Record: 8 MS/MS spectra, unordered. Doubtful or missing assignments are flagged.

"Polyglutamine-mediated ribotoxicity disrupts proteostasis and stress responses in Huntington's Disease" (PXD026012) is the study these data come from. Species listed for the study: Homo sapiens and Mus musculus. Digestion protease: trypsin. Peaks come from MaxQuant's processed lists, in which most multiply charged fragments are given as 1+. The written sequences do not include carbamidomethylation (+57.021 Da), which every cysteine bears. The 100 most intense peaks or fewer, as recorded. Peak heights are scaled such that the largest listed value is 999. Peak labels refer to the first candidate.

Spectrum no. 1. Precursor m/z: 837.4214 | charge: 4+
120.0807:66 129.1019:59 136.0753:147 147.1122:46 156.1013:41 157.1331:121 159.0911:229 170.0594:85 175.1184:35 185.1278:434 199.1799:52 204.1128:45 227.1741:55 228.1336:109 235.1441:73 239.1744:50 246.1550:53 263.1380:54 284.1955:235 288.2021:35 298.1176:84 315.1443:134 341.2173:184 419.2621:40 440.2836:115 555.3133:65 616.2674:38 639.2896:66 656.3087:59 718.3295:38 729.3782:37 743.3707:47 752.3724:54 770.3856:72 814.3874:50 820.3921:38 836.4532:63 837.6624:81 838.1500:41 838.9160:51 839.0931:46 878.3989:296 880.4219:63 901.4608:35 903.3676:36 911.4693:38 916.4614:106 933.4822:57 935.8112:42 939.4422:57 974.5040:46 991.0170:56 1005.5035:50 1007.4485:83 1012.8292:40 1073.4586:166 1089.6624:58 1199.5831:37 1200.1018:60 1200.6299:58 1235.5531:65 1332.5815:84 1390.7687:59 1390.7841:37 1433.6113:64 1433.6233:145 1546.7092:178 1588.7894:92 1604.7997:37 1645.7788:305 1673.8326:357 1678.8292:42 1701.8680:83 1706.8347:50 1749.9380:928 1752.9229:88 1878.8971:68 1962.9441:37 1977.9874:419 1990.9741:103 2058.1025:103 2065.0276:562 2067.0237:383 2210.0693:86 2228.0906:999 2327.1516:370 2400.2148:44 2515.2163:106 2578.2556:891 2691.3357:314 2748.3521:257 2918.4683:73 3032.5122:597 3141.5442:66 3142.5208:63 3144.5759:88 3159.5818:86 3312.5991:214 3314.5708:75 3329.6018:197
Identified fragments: y1 (175.1184), y2 (246.1550), y7 (903.3676), y9 (1073.4586), y11(2+) (616.2674), y12 (1332.5815), y13 (1433.6233), y14 (1546.7092), y15 (1645.7788), y18 (1962.9441), y23 (2578.2556), y24 (2691.3357), y26 (2918.4683), y27 (3032.5122), b2 (315.1443), b5 (656.3087), b13 (1588.7894), b14 (1701.8680), y15-18(2+) (814.3874), b2-17 (298.1176), b5-17 (639.2896), b6-17 (752.3724), parent(2+) (1673.8326), int. NLL (341.2173), immonium F (120.0807), immonium W (159.0911)
Assignment: WQNNLLPSRQFGFIVLTTSAGIM(+15.99)DHEEAR
Confidence in the match: confident, 99%
Modifications: oxidation on M23
Monoisotopic mass: 3345.6564 Da
Backbone bonds with an ion: 15 of 28
Species: Homo sapiens

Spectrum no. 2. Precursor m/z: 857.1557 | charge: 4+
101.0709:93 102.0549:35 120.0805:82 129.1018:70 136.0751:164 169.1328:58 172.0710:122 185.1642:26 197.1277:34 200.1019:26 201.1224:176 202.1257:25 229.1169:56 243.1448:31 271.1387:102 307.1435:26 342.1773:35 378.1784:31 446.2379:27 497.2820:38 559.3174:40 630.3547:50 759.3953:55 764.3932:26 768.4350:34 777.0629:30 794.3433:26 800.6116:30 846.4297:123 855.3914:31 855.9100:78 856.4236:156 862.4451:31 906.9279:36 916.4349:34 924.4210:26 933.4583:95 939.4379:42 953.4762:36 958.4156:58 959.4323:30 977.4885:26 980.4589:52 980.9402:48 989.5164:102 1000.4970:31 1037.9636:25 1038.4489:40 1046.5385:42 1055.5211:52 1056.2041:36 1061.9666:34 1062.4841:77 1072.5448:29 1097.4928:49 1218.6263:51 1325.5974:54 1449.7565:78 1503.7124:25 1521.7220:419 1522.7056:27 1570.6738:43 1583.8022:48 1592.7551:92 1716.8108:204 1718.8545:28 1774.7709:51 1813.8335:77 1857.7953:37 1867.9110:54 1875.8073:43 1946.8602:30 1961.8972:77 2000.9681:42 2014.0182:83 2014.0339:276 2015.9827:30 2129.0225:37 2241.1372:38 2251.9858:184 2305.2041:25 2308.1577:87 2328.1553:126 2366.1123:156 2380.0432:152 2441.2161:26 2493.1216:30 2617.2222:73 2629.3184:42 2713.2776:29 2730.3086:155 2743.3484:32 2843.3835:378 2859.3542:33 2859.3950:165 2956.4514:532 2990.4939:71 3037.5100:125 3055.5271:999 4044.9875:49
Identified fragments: y4 (446.2379), y5 (559.3174), y6 (630.3547), y7 (759.3953), y8 (846.4297), y9 (933.4583), y10 (1046.5385), b17(2+) (980.4589), b18(2+) (1061.9666), b19 (2251.9858), b20 (2380.0432), b21 (2493.1216), y9-17 (916.4349), b16-17 (1813.8335), b16-18(2+) (906.9279), b23-17(2+) (1325.5974), immonium Q (101.0709), immonium E (102.0549), immonium F (120.0805), immonium Y (136.0751)
Assignment: KAKVDEFPLCGHM(+15.99)VSDEYEQLSSEALEAAR
Confidence in the match: fairly confident, 90%
Modifications: oxidation on M13
Monoisotopic mass: 3424.5915 Da
Backbone bonds with an ion: 10 of 29

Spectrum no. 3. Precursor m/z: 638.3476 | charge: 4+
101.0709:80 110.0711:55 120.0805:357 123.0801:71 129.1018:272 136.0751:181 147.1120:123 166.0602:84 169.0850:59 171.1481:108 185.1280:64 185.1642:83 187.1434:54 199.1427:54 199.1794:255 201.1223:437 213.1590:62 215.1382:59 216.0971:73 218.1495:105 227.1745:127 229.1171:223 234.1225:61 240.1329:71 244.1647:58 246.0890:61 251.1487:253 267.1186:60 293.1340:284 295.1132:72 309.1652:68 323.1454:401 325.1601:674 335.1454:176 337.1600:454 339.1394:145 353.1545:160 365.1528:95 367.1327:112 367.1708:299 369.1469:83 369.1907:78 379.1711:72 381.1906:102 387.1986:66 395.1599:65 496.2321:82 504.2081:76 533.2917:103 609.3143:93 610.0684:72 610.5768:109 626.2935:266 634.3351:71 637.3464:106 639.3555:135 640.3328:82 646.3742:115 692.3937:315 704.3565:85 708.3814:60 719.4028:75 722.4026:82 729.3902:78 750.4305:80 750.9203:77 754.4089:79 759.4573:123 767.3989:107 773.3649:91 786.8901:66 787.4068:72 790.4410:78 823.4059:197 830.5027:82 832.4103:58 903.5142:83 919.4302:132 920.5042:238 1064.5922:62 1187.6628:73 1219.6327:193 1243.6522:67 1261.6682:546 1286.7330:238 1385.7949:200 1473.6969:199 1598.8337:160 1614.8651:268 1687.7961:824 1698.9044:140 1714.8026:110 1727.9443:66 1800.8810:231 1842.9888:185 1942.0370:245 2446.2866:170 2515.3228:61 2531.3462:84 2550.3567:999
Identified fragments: y1 (147.1120), y2 (218.1495), y7 (704.3565), y8 (832.4103), y11 (1187.6628), y12 (1286.7330), y13 (1385.7949), y14(2+) (750.4305), y15 (1614.8651), y16 (1727.9443), y17 (1842.9888), y18 (1942.0370), y20(3+) (729.3902), y21(3+) (767.3989), y22(4+) (610.0684), b2 (251.1487), b4 (496.2321), b5 (609.3143), b6 (708.3814), b7 (823.4059), y1-18 (129.1018), y2-17 (201.1223), parent (2550.3567), immonium Q (101.0709), immonium H (110.0711)
Assignment: LHNMIVDLDNVVKKVQAAQSEAK
Confidence in the match: confident, 99%
Modifications: none
Monoisotopic mass: 2549.3636 Da
Backbone bonds with an ion: 16 of 22

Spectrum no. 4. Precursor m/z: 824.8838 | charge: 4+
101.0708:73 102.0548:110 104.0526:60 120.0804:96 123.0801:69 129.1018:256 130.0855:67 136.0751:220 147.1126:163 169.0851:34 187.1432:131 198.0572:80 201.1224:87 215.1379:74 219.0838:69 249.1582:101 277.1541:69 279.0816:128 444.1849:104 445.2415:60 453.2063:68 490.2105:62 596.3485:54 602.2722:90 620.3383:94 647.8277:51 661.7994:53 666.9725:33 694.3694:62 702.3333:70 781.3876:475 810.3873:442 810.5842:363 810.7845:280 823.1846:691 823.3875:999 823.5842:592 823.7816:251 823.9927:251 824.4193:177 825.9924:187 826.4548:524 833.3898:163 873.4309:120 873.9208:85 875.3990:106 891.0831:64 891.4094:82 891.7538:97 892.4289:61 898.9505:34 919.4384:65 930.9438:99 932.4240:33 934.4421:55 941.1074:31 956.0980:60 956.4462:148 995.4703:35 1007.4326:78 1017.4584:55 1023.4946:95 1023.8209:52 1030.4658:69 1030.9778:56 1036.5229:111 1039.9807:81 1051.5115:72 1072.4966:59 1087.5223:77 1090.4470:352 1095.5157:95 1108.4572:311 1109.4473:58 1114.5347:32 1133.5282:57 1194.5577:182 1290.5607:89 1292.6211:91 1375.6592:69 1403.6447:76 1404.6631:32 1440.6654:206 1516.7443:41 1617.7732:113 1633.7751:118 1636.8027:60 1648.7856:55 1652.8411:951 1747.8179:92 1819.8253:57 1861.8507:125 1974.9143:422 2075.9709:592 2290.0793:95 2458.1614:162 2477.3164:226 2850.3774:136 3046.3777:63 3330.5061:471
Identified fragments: y1 (147.1126), y5 (596.3485), y9 (1072.4966), y10(2+) (602.2722), y11 (1290.5607), y12 (1403.6447), y12(2+) (702.3333), y13 (1516.7443), y14 (1617.7732), y16(2+) (873.4309), y17(2+) (930.9438), y18 (1974.9143), y19 (2075.9709), y21 (2290.0793), b2 (279.0816), b9 (1007.4326), b10 (1108.4572), b12(2+) (661.7994), y1-18 (129.1018), y1-17 (130.0855), y2-17 (201.1224), b10-18 (1090.4470), b19-17(2+) (995.4703), immonium Q (101.0708), immonium M (104.0526)
Assignment: MM(+15.99)VDKDGDVTITNDGATILSMM(+15.99)DVDHQIAK
Confidence in the match: leaning, 65%
Competing matches: M(+15.99)MVDKDGDVTITNDGATILSMM(+15.99)DVDHQIAK - doubtful, 30%
The doubt is over which residue is modified.
Species: Mus musculus

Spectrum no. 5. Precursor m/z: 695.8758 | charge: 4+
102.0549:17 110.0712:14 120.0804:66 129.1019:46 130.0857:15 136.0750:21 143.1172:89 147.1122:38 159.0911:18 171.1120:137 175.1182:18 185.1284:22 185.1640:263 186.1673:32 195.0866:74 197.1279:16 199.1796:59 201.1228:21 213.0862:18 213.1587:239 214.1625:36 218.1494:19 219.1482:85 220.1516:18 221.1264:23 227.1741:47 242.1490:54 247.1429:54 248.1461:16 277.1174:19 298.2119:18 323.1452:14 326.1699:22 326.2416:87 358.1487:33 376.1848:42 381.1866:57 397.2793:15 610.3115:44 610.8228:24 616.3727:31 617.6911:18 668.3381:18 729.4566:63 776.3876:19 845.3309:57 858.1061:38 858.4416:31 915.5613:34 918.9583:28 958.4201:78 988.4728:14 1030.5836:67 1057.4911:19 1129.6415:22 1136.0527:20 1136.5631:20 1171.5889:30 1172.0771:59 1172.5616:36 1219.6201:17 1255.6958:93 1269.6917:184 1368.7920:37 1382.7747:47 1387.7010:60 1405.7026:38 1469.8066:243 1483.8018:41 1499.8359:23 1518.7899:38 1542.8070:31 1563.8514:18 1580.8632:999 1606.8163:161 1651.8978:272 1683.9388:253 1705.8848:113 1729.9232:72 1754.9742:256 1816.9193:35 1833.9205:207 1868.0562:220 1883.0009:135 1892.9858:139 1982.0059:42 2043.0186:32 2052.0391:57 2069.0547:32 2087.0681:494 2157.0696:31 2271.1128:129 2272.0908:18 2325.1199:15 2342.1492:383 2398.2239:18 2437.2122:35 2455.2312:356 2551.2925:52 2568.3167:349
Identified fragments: y1 (147.1122), y2 (218.1494), y8 (988.4728), y16 (1883.0009), y17 (2043.0186), y18 (2157.0696), y19 (2271.1128), y19(2+) (1136.0527), y20 (2342.1492), y20(2+) (1171.5889), y21 (2455.2312), y22 (2568.3167), b2 (213.1587), b3 (326.2416), y1-18 (129.1019), y1-17 (130.0857), y2-17 (201.1228), y20-17 (2325.1199), y21-18 (2437.2122), y22-17 (2551.2925), a2 (185.1640), int. ILA (298.2119), int. VILA (397.2793), immonium E (102.0549), immonium Y (136.0750), a2 13C (186.1673), b2 13C (214.1625), y19(2+) 13C (1136.5631)
Assignment: LVILANNCPALRKSEIEYYAMLAK
Confidence in the match: fairly confident, 90%
Modifications: only the fixed ones
Monoisotopic mass: 2779.4765 Da
Backbone bonds with an ion: 10 of 23

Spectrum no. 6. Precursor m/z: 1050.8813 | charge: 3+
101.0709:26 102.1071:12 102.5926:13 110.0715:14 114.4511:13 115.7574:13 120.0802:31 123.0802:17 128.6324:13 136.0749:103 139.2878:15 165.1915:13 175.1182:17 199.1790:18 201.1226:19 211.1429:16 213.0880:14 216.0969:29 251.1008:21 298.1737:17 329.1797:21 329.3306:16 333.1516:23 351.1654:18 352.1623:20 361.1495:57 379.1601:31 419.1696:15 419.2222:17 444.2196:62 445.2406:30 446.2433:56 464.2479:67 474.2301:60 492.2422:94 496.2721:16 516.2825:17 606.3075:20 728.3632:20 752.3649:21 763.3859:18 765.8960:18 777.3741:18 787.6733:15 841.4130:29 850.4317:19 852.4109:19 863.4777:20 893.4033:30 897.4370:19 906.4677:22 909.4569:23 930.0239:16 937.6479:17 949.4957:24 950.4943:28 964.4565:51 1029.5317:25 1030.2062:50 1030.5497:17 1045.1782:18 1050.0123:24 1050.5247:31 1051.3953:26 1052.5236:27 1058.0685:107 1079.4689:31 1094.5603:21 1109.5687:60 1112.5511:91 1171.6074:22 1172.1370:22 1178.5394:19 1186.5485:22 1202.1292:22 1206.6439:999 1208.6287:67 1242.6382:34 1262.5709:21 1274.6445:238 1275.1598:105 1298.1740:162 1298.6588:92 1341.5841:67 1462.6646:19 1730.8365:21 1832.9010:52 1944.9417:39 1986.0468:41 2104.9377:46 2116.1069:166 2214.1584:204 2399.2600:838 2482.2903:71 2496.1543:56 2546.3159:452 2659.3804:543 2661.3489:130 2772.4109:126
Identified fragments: y1 (175.1182), y10 (1206.6439), y17 (1986.0468), y18(2+) (1058.0685), y19 (2214.1584), y21 (2399.2600), y22 (2546.3159), y23 (2659.3804), b3 (216.0969), b4 (379.1601), b5 (492.2422), b7 (752.3649), y15-17(2+) (863.4777), y22-64 (2482.2903), b4-18 (361.1495), b5-18 (474.2301), a2 (101.0709), a4 (351.1654), a5 (464.2479), int. PI (211.1429), int. SY (251.1008), immonium F (120.0802), immonium Y (136.0749)
Assignment: GASYLLM(+15.99)GQVEENRGPILPPESFVVLYR
Confidence in the match: fairly confident, 90%
Modifications: oxidation on M7
Monoisotopic mass: 3149.6220 Da
Backbone bonds with an ion: 10 of 27
Species: Mus musculus

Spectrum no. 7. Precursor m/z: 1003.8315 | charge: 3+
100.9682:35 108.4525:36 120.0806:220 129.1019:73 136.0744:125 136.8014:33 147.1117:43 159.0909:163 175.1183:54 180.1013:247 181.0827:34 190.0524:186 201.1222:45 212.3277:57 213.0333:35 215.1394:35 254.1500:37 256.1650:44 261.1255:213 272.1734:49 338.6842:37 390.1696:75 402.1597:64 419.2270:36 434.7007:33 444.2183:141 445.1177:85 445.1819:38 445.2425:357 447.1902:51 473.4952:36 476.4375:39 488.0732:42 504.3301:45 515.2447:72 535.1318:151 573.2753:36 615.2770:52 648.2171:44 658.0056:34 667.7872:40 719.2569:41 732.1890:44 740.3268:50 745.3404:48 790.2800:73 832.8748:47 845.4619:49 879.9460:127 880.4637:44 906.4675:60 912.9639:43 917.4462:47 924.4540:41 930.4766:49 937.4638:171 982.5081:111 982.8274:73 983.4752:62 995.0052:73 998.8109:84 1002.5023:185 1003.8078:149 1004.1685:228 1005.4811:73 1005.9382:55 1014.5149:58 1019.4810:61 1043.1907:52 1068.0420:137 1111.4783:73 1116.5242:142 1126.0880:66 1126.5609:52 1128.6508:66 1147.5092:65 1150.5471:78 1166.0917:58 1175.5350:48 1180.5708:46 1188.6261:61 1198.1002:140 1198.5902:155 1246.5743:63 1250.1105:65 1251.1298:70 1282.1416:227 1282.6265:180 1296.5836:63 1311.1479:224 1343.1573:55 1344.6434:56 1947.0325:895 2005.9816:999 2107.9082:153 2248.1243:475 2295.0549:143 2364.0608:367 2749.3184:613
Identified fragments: y1 (147.1117), y17(2+) (879.9460), y18(2+) (937.4638), y21 (2248.1243), y22(2+) (1198.1002), y24(2+) (1282.1416), y26 (2749.3184), b2 (261.1255), b3 (390.1696), b4 (447.1902), b6 (615.2770), y1-18 (129.1019), y2-17 (201.1222), immonium F (120.0806), immonium Y (136.0744)
Assignment: IM(+15.99)EGPAFNFLDAPAVRVTGADVPM(+15.99)PYAK
Confidence in the match: fairly confident, 90%
Modifications: oxidation on M2 and oxidation on M24
Monoisotopic mass: 3008.4776 Da
Backbone bonds with an ion: 8 of 27

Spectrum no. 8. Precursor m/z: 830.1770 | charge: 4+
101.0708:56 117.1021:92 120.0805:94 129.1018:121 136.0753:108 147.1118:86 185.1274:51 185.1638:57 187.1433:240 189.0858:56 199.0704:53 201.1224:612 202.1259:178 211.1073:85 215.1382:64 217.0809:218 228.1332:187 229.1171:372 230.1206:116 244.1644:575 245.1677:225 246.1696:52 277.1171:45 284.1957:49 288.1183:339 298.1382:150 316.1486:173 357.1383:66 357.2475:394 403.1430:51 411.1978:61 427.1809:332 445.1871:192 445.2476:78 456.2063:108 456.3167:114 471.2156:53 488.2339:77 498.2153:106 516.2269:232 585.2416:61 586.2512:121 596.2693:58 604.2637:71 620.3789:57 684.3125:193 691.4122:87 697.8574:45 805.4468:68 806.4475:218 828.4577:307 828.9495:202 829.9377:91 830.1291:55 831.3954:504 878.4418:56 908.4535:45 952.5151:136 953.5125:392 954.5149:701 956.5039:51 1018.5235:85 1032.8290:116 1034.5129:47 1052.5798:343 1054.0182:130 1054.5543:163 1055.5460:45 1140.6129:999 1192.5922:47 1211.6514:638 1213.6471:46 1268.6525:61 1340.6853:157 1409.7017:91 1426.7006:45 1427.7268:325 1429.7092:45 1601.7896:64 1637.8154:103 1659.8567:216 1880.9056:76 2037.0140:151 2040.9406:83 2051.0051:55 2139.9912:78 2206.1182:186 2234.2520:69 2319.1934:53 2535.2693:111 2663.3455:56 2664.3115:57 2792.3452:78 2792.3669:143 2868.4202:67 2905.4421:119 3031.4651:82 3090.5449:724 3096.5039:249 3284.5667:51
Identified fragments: y1 (147.1118), y2 (244.1644), y18(2+) (1018.5235), y19(2+) (1054.0182), y20 (2206.1182), y21 (2319.1934), y24 (2663.3455), y25 (2792.3669), y26 (2905.4421), y29 (3090.5449), b2 (228.1332), y1-18 (129.1018), b2-17 (211.1073), immonium Q (101.0708), immonium F (120.0805), immonium Y (136.0753), y2 13C (245.1677), y2 13C2 (246.1696)
Assignment: VQGGALEESQLVAGVAFKKTFSYAGFEMQPK
Confidence in the match: fairly confident, 90%
Modifications: none
Monoisotopic mass: 3316.6802 Da
Backbone bonds with an ion: 10 of 30
Species: Mus musculus